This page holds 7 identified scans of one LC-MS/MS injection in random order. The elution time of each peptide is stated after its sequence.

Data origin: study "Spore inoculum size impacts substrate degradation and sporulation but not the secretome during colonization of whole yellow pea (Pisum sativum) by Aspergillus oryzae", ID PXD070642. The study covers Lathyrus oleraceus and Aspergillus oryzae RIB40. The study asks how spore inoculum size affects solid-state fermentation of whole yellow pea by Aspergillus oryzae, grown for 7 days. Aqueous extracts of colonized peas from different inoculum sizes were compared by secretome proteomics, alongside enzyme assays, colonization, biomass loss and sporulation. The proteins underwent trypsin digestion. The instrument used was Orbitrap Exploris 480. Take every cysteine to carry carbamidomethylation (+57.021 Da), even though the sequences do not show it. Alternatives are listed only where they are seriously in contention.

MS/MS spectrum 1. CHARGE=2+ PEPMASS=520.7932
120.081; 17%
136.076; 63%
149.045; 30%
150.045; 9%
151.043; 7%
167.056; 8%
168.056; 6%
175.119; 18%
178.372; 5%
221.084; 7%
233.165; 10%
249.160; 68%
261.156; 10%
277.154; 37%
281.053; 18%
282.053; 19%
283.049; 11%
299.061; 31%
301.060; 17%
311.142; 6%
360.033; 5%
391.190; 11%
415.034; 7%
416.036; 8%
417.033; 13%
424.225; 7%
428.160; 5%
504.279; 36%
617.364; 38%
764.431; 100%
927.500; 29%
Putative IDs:
1. IYFLLTDR [99%]
Peak annotations: y(1) (175.119), y(4) (504.279), y(5) (617.364), y(6) (764.431), y(7) (927.500), b(2) (277.154), b(3) (424.225), a(2) (249.160), internal-YF (311.142), F immonium (120.081), Y immonium (136.076)
tR = 67.1 min

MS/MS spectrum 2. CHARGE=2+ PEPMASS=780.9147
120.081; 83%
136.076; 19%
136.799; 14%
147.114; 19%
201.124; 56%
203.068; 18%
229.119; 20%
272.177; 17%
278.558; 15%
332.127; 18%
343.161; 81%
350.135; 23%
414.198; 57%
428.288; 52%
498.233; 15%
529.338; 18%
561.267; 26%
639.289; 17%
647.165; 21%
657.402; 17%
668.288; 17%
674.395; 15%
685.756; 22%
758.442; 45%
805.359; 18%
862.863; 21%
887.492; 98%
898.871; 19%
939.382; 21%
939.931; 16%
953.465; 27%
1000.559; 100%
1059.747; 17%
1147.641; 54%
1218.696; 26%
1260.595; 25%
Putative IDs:
1. DLNAFIETQTPIAK [99%]
Peak annotations: y(1) (147.114), y(4) (428.288), y(5) (529.338), y(6) (657.402), y(7) (758.442), y(8) (887.492), y(9) (1000.559), y(10) (1147.641), y(11) (1218.696), b(2) (229.119), b(3) (343.161), b(4) (414.198), b(5) (561.267), a(2) (201.124), F immonium (120.081)
tR = 65.2 min

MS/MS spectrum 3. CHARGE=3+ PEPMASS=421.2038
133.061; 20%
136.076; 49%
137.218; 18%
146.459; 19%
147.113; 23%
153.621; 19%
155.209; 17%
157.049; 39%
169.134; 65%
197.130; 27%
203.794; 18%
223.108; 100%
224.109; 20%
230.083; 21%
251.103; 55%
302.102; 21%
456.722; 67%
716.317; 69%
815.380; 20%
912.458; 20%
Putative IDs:
1. SYVPVNCGHTK [99%]
Peak annotations: y(1) (147.113), y(6) (716.317), y(7) (815.380), y(8)²⁺ (456.722), b(2) (251.103), a(2) (223.108), internal-VP-CO (169.134), internal-VP (197.130), Y immonium (136.076)
tR = 21.6 min

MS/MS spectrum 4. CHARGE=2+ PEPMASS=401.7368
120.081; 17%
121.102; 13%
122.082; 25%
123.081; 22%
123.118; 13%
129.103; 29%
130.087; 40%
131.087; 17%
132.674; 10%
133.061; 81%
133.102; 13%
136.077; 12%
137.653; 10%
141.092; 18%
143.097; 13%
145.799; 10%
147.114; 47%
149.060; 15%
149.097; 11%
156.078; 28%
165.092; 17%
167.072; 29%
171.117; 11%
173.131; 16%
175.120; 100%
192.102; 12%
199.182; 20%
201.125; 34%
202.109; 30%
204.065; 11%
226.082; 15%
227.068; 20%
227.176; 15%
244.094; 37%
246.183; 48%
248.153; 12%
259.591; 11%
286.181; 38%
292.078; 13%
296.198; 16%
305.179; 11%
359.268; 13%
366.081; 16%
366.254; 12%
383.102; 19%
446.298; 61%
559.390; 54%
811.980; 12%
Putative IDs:
1. ENISLVK [85%]
2. other [15%]
Peak annotations: y(1) (147.114), y(2) (246.183), y(3) (359.268), y(4) (446.298), y(5) (559.390), b(2) (244.094), y(1)-H2O (129.103), y(1)-NH3 (130.087), b(2)-H2O (226.082), b(2)-NH3 (227.068)
tR = 36.3 min

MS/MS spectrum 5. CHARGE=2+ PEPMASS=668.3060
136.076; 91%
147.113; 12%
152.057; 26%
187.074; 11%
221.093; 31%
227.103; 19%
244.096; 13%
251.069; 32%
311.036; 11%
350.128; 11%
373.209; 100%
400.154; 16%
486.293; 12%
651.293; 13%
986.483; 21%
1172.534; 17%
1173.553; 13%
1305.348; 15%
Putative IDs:
1. YGENEQEIPEK [99%]
Peak annotations: y(1) (147.113), y(3) (373.209), y(4) (486.293), y(8) (986.483), y(10) (1172.534), b(2) (221.093), b(3) (350.128), internal-PE (227.103), internal-EN (244.096), Y immonium (136.076)
tR = 25.7 min

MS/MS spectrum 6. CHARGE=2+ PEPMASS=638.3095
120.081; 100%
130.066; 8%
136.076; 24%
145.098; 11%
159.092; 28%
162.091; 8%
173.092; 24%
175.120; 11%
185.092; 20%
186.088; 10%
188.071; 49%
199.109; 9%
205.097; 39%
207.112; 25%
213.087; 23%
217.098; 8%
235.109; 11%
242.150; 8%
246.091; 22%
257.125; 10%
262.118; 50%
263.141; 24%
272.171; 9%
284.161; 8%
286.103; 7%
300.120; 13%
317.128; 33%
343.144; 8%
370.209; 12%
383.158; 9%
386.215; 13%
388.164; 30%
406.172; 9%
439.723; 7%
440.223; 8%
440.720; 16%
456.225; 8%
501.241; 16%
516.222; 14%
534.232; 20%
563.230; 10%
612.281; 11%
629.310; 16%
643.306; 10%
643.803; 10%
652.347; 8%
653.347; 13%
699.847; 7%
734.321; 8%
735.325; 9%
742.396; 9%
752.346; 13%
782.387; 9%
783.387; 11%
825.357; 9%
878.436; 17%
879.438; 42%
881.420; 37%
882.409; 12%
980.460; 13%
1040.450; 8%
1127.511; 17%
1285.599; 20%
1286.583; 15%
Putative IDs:
1. MNAALAGIQGSGW [99%]
Peak annotations: y(1) (205.097), y(2) (262.118), y(4) (406.172), y(5) (534.232), b(2) (246.091), b(3) (317.128), b(4) (388.164), b(7) (629.310), b(8) (742.396), y(5)-H2O (516.222), b(7)-NH3 (612.281), internal-LAG (242.150), internal-NAA (257.125), internal-NAAL (370.209), W immonium (159.092)
tR = 68.2 min

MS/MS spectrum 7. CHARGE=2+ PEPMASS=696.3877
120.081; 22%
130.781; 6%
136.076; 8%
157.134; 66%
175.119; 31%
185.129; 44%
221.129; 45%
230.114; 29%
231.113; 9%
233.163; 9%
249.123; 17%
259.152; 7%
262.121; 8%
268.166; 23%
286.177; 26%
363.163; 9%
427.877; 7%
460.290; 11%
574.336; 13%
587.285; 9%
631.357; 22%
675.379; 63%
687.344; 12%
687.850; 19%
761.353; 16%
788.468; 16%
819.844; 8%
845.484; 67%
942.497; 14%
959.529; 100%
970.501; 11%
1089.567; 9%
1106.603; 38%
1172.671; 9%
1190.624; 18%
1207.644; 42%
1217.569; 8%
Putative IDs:
1. AITFNGLTNSVVR [99%]
Peak annotations: y(1) (175.119), y(4) (460.290), y(5) (574.336), y(6) (675.379), y(7) (788.468), y(8) (845.484), y(9) (959.529), y(10) (1106.603), y(11) (1207.644), b(2) (185.129), b(3) (286.177), y(9)-NH3 (942.497), y(10)-NH3 (1089.567), y(11)-NH3 (1190.624), b(3)-H2O (268.166), b(6)-NH3 (587.285), a(2) (157.134), internal-TF-CO (221.129), internal-TF-H2O (231.113), internal-TF (249.123), internal-FN (262.121), F immonium (120.081)
tR = 61.2 min